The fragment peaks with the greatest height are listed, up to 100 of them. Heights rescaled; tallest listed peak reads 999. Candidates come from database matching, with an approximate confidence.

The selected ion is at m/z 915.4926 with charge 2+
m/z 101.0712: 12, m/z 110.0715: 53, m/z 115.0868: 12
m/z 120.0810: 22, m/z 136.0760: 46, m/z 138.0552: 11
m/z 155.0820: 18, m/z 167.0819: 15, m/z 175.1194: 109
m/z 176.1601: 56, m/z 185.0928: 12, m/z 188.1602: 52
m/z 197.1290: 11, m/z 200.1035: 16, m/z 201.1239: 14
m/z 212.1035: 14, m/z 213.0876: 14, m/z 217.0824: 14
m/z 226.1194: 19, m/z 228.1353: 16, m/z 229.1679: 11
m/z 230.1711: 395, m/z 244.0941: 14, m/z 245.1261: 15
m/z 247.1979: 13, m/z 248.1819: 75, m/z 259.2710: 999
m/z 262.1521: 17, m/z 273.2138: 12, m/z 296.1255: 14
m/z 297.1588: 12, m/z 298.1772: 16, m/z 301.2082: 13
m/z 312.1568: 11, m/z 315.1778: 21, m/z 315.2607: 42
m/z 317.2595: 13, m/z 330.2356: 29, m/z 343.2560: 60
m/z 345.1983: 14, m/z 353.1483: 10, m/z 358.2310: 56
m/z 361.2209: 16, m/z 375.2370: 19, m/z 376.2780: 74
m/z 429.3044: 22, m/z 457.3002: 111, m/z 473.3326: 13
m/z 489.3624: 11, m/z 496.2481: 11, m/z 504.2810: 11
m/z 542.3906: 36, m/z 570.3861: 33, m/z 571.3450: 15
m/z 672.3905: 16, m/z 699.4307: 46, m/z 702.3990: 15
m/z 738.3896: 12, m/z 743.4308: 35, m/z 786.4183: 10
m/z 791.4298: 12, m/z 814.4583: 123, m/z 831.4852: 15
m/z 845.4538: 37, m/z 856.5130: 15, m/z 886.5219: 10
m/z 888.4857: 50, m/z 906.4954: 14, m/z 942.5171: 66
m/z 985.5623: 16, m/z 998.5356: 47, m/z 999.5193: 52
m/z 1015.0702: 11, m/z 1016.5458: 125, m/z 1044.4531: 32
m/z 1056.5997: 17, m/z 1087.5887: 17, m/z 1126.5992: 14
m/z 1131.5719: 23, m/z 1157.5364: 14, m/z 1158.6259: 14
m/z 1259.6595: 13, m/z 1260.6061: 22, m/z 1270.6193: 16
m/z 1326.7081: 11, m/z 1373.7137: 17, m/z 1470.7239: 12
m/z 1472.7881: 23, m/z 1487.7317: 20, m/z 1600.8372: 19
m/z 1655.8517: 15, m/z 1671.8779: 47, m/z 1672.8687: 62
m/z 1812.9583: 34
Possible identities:
1. (tmt)-LNIEDQPSLSELSR 99%
PTMs: a TMT 6/10/11-plex tag on the N-terminus
Matched intensity: 39%
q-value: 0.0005
From protein: Regulatory protein RapC (rapC, P94415)
Position in protein: 74-87
Species: Bacillus subtilis
Stretches of unproven order: L9-S10
Peaks accounted for:
  175.1194 y1
  262.1521 y2
  375.2370 y3
  504.2810 y4
  791.4298 y7
  888.4857 y8
  1016.5458 y9
  1131.5719 y10
  1260.6061 y11
  1373.7137 y12
  1487.7317 y13
  343.2560 b1
  457.3002 b2
  570.3861 b3
  699.4307 b4
  814.4583 b5
  942.5171 b6
  1126.5992 b8
  1326.7081 b10
  245.1261 y2-NH3
  998.5356 y9-H2O
  999.5193 y9-NH3
  1470.7239 y13-NH3
  315.2607 a1
  429.3044 a2
  542.3906 a3
  906.4954 parent-H2O^2
  298.1772 internal PSL
  101.0712 Imm-Q
  230.1711 cleaved tag
Probably mixed in: (tmt)-QVNTALEAAAQLSER [z=2] - b3 571.3450, b4 672.3905, b5 743.4308, y8 845.4538, b6 856.5130, b7 985.5623, b8 1056.5997, y11 1158.6259, y12 1259.6595, y14 1472.7881

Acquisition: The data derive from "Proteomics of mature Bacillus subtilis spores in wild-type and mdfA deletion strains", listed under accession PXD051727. In terms of species, the sample is from Bacillus subtilis PY79. Conditions of this sample: strain: PY79; material: mature spores; extract: high pH reversed-phase peptide fraction; fraction: 3. Digest: trypsin. Measurements were performed with Orbitrap Fusion as the instrument.